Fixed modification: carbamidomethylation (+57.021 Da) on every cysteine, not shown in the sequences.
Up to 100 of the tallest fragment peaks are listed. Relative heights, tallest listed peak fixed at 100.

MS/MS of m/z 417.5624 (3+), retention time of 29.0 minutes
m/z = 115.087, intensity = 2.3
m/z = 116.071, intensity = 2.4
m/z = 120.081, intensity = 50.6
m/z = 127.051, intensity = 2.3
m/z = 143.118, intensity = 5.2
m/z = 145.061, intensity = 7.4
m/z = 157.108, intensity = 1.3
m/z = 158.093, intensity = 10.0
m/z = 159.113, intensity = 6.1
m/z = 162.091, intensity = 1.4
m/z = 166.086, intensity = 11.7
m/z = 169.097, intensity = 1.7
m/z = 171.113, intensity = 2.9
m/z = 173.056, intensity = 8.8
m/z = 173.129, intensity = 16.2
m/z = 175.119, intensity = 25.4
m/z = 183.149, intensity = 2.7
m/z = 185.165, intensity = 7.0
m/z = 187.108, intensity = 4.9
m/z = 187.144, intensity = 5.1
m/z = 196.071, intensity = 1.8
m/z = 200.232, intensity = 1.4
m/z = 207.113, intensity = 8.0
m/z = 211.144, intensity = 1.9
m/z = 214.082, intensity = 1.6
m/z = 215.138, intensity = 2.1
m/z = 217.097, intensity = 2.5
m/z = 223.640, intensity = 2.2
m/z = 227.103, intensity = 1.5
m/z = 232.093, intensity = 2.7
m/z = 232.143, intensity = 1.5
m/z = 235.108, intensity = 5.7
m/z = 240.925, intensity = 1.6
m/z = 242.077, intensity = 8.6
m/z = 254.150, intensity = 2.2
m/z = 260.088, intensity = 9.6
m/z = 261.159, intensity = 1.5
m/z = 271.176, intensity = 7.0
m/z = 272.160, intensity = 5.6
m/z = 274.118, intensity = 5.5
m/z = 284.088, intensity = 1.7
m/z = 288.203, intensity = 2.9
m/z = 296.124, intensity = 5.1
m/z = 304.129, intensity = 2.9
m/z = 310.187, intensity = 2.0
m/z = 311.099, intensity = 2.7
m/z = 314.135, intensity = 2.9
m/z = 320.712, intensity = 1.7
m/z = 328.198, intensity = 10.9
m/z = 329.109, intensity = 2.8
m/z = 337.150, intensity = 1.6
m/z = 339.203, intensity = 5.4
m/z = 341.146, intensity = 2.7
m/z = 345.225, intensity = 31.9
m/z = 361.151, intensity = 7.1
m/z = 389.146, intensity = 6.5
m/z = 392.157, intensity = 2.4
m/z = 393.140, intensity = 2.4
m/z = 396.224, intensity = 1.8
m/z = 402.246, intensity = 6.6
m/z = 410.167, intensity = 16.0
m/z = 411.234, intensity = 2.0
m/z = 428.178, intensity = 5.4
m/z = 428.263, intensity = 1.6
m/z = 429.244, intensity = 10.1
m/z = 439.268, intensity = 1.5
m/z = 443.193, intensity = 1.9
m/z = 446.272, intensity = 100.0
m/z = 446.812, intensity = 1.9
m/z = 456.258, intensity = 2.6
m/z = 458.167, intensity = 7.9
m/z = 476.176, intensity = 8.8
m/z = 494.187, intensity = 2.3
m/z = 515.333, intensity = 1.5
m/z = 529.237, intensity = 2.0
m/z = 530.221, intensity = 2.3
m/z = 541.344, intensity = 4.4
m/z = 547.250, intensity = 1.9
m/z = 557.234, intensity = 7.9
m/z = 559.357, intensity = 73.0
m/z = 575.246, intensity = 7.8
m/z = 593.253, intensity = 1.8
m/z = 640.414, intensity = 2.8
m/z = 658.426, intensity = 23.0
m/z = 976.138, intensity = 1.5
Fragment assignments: 175.119 = y1 +R, 288.203 = y2 +L, 345.225 = y3 +G, 446.272 = y4 +T, 223.640 = y4++, 559.357 = y5 +I, 658.426 = y6 +V, 173.056 = b2 +DG, 260.088 = b3 +S, 494.187 = b5 +FS, 593.253 = b6 +V, 157.108 = y1-H2O, 158.093 = y1-NH3, 271.176 = y2-NH3, 328.198 = y3-NH3, 428.263 = y4-H2O, 429.244 = y4-NH3, 541.344 = y5-H2O, 640.414 = y6-H2O, 320.712 = y6-H2O++, 242.077 = b3-H2O, 389.146 = b4-H2O, 476.176 = b5-H2O, 575.246 = b6-H2O, 145.061 = a2, 232.093 = a3, 143.118 = internal-GL-CO, 159.113 = internal-SV-CO, 169.097 = internal-SV-H2O, 171.113 = internal-GL, 187.108 = internal-SV, 187.144 = internal-IT-CO, 207.113 = internal-SF-CO, 215.138 = internal-IT, 217.097 = internal-SF-H2O, 235.108 = internal-SF, 254.150 = internal-ITG-H2O, 272.160 = internal-ITG, 120.081 = imm F
Top candidate: DGSFSVVITGLR
ID confidence: 0.99
Close rivals: n/a
Modified residues: none
Theoretical neutral mass: 1249.6667 Da
Error: -1.0 ppm
Intensity explained: 74%
Bonds covered: 9 of 11
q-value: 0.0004
Protein: Polymeric immunoglobulin receptor (PIGR, P01833)
Protein positions: 305-316
Taxon: Homo sapiens
Precursor neutral mass: 1249.665 Da
Residues the ladder does not order: D1-G2, F4-S5

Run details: The sample originates from Homo sapiens. Experimental condition: material: sputum. The protease used was trypsin. Instrument used: Q Exactive HF.